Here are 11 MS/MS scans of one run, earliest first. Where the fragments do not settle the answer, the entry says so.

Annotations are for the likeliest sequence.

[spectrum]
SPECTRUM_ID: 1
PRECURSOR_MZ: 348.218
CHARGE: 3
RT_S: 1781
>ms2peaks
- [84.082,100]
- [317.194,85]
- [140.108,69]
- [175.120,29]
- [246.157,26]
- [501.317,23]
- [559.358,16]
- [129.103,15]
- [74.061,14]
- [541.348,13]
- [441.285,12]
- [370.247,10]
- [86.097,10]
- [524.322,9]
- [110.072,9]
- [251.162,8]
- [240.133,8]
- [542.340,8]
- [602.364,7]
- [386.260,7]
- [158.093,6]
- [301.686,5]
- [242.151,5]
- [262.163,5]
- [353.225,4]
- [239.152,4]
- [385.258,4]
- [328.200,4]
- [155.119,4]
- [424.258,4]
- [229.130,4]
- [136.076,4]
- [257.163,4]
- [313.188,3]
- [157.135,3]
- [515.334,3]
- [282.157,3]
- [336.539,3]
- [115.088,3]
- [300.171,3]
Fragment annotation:
175.120	y1 +R
246.157	y2 +A
317.194	y3 +A
501.317	y4 +K[Propionyl]
251.162	y4++
602.364	y5 +T
301.686	y5++
257.163	b2 +KQ
370.247	b3 +L
441.285	b4 +A
158.093	y1-NH3
229.130	y2-NH3
300.171	y3-NH3
328.200	y6-H2O++
239.152	b2-H2O
240.133	b2-NH3
424.258	b4-NH3
524.322	b5-H2O
242.151	int. QL
313.188	int. QLA
74.061	imm(T)
84.082	imm(K-NH3)
86.097	imm(L/I)
Match: KQLATK[Propionyl]AAR (prob. 0.90)
Modified residues: propionylation on K6
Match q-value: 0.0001
Neutral mass: 1041.632 Da

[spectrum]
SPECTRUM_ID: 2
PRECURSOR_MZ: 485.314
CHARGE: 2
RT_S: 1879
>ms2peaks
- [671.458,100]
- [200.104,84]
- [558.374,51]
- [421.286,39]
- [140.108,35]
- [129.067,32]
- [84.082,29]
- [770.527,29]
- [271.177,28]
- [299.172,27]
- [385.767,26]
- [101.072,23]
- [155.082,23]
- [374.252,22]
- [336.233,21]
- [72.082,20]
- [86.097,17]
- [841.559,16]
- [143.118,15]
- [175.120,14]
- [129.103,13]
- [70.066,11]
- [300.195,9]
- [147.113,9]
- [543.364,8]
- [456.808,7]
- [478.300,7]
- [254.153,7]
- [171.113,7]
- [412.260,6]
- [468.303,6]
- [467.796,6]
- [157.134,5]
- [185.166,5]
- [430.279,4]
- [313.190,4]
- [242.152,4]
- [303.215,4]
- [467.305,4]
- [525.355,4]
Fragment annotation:
147.113	y1 +K
303.215	y2 +R
374.252	y3 +A
558.374	y4 +K[Propionyl]
671.458	y5 +I
336.233	y5++
770.527	y6 +V
385.767	y6++
841.559	y7 +A
421.286	y7++
456.808	y8++ +A
129.067	b2 +GA
200.104	b3 +A
299.172	b4 +V
412.260	b5 +I
129.103	y1-H2O
271.177	y4-NH3++
101.072	a2
143.118	int. AV-CO
171.113	int. AV
242.152	int. AAV
525.355	int. IK[Propionyl]AR
72.082	imm(V)
84.082	imm(K-NH3)
86.097	imm(L/I)
Match: GAAVIK[Propionyl]ARK (prob. 0.90)
Modified residues: propionylation on K6
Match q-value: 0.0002
Protein: Malate dehydrogenase, cytoplasmic (MDH1, P40925)
Neutral mass: 968.613 Da

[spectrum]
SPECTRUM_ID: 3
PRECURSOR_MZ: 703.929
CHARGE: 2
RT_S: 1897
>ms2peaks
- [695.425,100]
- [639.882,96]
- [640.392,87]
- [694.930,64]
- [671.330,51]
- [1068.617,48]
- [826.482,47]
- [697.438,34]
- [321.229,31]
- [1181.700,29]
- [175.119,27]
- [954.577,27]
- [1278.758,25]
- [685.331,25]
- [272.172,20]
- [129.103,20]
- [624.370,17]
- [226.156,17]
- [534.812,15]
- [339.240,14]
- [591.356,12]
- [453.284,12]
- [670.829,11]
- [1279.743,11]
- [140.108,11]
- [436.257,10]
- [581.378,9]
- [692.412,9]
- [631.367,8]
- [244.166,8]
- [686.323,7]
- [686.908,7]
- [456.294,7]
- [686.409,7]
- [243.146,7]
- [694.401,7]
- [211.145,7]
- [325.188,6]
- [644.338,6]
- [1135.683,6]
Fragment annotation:
175.119	y1 +R
272.172	y2 +P
456.294	y3 +K[Propionyl]
697.438	y5 +GK[Propionyl]
826.482	y6 +E
954.577	y7 +K
1068.617	y8 +N
534.812	y8++
1181.700	y9 +L
591.356	y9++
1278.758	y10 +P
639.882	y10++
226.156	b2 +KP
339.240	b3 +L
453.284	b4 +N
581.378	b5 +K
1135.683	b9
631.367	y10-NH3++
321.229	b3-H2O
436.257	b4-NH3
692.412	b6-H2O
694.930	prec-H2O++
211.145	int. PL
243.146	int. NK
325.188	int. PLN
Match: KPLNKEGK[Propionyl]K[Propionyl]PR (prob. 0.85)
Modified residues: propionylation on K8 and propionylation on K9
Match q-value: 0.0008
Protein: Small ribosomal subunit protein eS6 (RPS6, P62753)
Neutral mass: 1405.843 Da

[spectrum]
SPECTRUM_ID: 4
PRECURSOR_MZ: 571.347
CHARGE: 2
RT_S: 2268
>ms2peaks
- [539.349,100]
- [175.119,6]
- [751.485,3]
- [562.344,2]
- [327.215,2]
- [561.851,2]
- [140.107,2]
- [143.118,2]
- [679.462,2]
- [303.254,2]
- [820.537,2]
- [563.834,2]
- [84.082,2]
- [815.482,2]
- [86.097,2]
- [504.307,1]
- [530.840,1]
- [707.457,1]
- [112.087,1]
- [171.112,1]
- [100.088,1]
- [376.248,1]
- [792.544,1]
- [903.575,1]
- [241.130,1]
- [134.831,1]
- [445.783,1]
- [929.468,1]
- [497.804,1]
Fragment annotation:
175.119	y1 +R
815.482	y6
171.112	b2 +AV
327.215	b3 +R
707.457	b6 +PK[Propionyl]V
820.537	b7 +L
751.485	y6-CH4SO
903.575	b8-CH4SO
143.118	a2
679.462	a6
792.544	a7
539.349	prec-CH4SO++
562.344	prec-H2O++
86.097	imm(L/I)
112.087	imm(R-NH3)
Match: AVRPK[Propionyl]VLM[Oxidation]R (prob. 0.40)
Neutral mass: 1140.679 Da

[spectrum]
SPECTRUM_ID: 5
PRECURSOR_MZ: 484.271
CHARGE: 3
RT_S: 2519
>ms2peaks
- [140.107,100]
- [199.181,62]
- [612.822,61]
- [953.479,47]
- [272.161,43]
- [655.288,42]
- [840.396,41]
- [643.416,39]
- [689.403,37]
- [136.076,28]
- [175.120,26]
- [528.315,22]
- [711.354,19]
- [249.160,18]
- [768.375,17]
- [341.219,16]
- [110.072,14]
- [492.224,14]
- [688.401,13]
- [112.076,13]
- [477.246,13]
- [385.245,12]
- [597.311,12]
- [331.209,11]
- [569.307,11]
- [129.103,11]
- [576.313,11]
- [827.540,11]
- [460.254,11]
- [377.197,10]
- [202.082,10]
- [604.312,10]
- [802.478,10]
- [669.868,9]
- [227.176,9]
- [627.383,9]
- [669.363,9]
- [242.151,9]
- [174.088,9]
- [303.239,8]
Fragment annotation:
175.120	y1 +R
331.209	y3 +GV
460.254	y4 +E
597.311	y5 +H
711.354	y6 +N
840.396	y7 +E
953.479	y8 +I
477.246	y8++
569.307	y9++ +K[Propionyl]
612.822	y10++ +S
669.363	y11++ +I
227.176	b2 +II
604.312	y10-NH3++
199.181	a2
272.161	int. SK[Propionyl]
385.245	int. ISK[Propionyl]
110.072	imm(H)
669.868	y11++ iso1
Match: IISK[Propionyl]IENHEGVR (prob. 0.90)
Modified residues: propionylation on K4
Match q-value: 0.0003
Protein: Pyruvate kinase PKM (PKM, P14618)
Neutral mass: 1449.791 Da

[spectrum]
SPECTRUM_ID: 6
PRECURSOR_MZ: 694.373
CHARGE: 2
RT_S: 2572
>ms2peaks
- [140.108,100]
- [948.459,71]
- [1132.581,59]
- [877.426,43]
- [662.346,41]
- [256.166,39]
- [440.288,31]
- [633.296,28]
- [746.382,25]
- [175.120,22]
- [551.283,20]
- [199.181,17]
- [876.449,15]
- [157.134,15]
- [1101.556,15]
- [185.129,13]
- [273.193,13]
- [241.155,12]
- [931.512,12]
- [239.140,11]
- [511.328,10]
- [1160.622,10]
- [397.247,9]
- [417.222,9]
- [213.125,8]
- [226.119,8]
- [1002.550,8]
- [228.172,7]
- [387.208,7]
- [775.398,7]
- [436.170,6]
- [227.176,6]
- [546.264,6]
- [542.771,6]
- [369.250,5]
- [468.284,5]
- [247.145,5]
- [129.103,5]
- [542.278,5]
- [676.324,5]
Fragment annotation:
175.120	y1 +R
417.222	y3 +QN
546.264	y4 +E
633.296	y5 +S
746.382	y6 +L
877.426	y7 +M
948.459	y8 +A
1132.581	y9 +K[Propionyl]
256.166	b2 +AK[Propionyl]
440.288	b3 +K[Propionyl]
511.328	b4 +A
239.140	b2-NH3
228.172	a2
369.250	int. K[Propionyl]K[Propionyl]
387.208	int. K[Propionyl]AM
Match: AK[Propionyl]K[Propionyl]AMLSEQNR (prob. 0.90)
Modified residues: propionylation on K2 and propionylation on K3
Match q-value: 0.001
Protein: G1/S-specific cyclin-E1 (CCNE1, P24864)
Neutral mass: 1386.731 Da

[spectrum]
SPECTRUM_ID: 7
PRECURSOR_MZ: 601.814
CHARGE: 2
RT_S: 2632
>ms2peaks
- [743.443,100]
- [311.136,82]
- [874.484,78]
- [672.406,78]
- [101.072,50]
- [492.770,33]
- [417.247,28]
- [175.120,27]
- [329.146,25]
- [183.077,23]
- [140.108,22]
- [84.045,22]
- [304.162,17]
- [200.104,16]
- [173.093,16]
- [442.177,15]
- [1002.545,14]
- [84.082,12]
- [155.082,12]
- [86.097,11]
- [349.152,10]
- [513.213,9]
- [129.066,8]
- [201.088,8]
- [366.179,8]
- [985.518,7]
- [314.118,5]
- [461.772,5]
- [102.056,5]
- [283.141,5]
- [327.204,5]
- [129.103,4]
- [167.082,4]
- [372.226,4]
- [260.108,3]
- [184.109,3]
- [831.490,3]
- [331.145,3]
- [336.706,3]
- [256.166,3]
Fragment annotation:
175.120	y1 +R
304.162	y2 +E
417.247	y3 +L
672.406	y5 +AK[Propionyl]
336.706	y5++
743.443	y6 +A
372.226	y6++
874.484	y7 +M
1002.545	y8 +Q
201.088	b2 +EA
329.146	b3 +Q
985.518	y8-NH3
492.770	y8-H2O++
183.077	b2-H2O
311.136	b3-H2O
442.177	b4-H2O
513.213	b5-H2O
102.056	a1
173.093	a2
200.104	int. AQ
256.166	int. AK[Propionyl]
260.108	int. QM
327.204	int. AAK[Propionyl]
331.145	int. AQM
84.045	imm(E-H2O)
86.097	imm(L/I)
101.072	imm(Q)
Match: EAQMAAK[Propionyl]LER (prob. 0.90)
Modified residues: propionylation on K7
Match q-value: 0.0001
Protein: Stathmin (STMN1, P16949)
Neutral mass: 1201.613 Da

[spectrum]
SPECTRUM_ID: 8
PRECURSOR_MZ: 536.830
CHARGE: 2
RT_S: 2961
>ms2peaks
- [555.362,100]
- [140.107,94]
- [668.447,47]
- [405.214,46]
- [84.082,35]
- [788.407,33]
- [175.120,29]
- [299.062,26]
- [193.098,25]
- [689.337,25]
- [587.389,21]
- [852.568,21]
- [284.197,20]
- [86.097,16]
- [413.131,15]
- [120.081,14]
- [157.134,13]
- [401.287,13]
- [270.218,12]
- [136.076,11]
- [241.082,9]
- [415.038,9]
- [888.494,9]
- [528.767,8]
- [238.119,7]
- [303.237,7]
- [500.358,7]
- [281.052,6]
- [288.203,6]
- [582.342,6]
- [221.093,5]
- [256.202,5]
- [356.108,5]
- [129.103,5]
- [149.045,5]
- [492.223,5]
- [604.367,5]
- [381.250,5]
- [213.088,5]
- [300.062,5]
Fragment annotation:
175.120	y1 +R
555.362	y4 +PK[Propionyl]V
668.447	y5 +L
852.568	y6 +K[Propionyl]
221.093	b2 +GY
405.214	b3 +K[Propionyl]
193.098	a2
256.202	int. K[Propionyl]V-CO
284.197	int. K[Propionyl]V
381.250	int. PK[Propionyl]V
86.097	imm(L/I)
136.076	imm(Y)
Match: GYK[Propionyl]LPK[Propionyl]VR (prob. 0.90)
Modified residues: propionylation on K3 and propionylation on K6
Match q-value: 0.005
Protein: Proteasome subunit beta type-7 (PSMB7, Q99436)
Neutral mass: 1071.645 Da

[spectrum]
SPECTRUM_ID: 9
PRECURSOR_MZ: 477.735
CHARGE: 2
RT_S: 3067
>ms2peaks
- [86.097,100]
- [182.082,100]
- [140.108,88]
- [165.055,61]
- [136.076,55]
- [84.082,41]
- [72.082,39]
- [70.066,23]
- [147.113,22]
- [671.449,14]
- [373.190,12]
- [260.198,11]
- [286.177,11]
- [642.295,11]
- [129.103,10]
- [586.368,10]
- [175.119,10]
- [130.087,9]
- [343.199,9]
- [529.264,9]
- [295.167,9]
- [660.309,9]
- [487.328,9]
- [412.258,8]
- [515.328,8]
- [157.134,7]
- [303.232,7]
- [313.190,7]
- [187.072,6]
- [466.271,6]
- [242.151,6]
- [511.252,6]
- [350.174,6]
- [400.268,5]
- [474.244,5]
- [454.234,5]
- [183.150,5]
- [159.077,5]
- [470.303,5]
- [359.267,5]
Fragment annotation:
182.082	y1 +Y
295.167	y2 +I
187.072	b2 +GE
529.264	b5 +TK[Propionyl]G
660.309	b6 +M
454.234	b4-H2O
511.252	b5-H2O
642.295	b6-H2O
159.077	a2
242.151	int. K[Propionyl]G
286.177	int. TK[Propionyl]
343.199	int. TK[Propionyl]G
373.190	int. K[Propionyl]GM
474.244	int. TK[Propionyl]GM
86.097	imm(L/I)
136.076	imm(Y)
Match: GETK[Propionyl]GMIY (prob. 0.90)
Modified residues: propionylation on K4
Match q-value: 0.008
Protein: Proteasome activator complex subunit 1 (PSME1, Q06323)
Neutral mass: 953.455 Da

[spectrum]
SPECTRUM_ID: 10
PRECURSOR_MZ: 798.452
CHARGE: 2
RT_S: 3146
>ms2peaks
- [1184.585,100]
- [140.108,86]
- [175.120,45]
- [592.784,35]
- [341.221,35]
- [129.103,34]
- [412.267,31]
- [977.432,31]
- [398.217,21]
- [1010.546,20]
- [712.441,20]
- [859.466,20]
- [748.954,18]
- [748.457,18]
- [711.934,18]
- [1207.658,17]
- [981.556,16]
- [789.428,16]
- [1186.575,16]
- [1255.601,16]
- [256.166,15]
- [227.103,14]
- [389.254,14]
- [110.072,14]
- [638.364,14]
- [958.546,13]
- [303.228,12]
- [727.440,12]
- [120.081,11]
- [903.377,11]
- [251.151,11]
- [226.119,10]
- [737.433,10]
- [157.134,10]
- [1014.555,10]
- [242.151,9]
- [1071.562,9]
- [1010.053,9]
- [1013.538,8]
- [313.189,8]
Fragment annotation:
175.120	y1 +R
389.254	y3 +IT
859.466	y7
958.546	y8 +V
256.166	b2 +AK[Propionyl]
412.267	b3 +R
638.364	b5 +PE
737.433	b6 +V
981.556	b8 +PF
1207.658	b10 +PE
120.081	imm(F)
Match: AK[Propionyl]RPEVPFPEITR (prob. 0.90)
Modified residues: propionylation on K2
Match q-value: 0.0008
Protein: High mobility group protein 20A (HMG20A, Q9NP66)
Neutral mass: 1594.889 Da

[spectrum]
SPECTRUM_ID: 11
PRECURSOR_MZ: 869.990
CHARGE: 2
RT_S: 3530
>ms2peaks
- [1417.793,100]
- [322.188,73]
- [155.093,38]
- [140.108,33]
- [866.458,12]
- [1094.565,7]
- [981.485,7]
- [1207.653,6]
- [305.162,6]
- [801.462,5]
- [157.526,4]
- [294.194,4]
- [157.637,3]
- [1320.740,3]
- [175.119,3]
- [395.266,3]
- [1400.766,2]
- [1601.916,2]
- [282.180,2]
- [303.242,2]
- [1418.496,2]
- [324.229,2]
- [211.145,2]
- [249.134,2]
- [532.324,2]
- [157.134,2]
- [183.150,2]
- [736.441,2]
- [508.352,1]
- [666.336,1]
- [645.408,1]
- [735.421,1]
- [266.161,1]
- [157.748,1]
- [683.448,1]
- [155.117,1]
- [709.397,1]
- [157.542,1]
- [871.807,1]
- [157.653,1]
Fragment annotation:
175.119	y1 +R
735.421	y5
866.458	y6 +M
981.485	y7 +D
1094.565	y8 +I
1207.653	y9 +L
1320.740	y10 +L
1417.793	y11 +P
709.397	y11++
1601.916	y12 +K[Propionyl]
801.462	y12++
322.188	b2 +HK[Propionyl]
532.324	b4 +PL
645.408	b5 +L
1400.766	y11-NH3
305.162	b2-NH3
294.194	a2
183.150	int. PL-CO
211.145	int. PL
282.180	int. K[Propionyl]P
324.229	int. PLL
395.266	int. K[Propionyl]PL
508.352	int. K[Propionyl]PLL
Match: HK[Propionyl]PLLIDMNK[Propionyl]VYR (prob. 0.90)
Modified residues: propionylation on K2 and propionylation on K10
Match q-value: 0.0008
Protein: Plectin (PLEC, Q15149)
Neutral mass: 1737.965 Da

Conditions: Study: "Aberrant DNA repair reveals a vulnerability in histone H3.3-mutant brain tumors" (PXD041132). The sample comes from Homo sapiens. Conditions of this sample: strain: U2OS; material: cells (histone gel bands from total extract). Digested with trypsin. Instrument and fragmentation method: Q Exactive HF, HCD.